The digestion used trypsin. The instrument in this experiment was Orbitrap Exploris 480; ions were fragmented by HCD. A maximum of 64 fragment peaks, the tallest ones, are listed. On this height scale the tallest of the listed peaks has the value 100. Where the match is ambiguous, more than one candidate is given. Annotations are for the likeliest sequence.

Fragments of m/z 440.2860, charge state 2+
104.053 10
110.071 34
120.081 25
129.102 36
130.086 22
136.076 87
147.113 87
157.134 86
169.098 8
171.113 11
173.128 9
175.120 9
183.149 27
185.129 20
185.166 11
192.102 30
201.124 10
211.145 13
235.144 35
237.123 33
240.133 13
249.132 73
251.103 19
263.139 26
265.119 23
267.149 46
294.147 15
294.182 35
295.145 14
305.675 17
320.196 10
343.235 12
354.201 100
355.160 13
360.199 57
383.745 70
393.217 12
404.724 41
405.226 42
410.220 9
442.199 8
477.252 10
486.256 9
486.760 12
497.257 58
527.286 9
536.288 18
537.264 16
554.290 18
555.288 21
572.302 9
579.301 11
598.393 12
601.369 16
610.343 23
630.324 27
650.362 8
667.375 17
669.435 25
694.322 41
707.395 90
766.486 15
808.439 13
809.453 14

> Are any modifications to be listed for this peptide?
Nope.

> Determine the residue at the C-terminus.
Lysine [K].

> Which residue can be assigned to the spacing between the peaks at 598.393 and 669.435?
A gap of 71.042 fits alanine (A), residue mass 71.037.

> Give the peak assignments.
147.113 (y1 +K), 343.235 (y3 +PV), 598.393 (y6 +ALA), 669.435 (y7 +A), 766.486 (y8 +P), 383.745 (y8(2+)), 211.145 (b2 +LP), 129.102 (y1-18), 130.086 (y1-17), 183.149 (a2)

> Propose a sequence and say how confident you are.
LPAALAPVK - firm, 99%
Probable second peptide in the scan: QKDLSIVYTPLHGAGR, charge 4, m/z 439.49; its peaks: 175.120 (y1), 360.199 (y4), 497.257 (y5), 572.302 (b5), 610.343 (y6), 707.395 (y7), 808.439 (y8)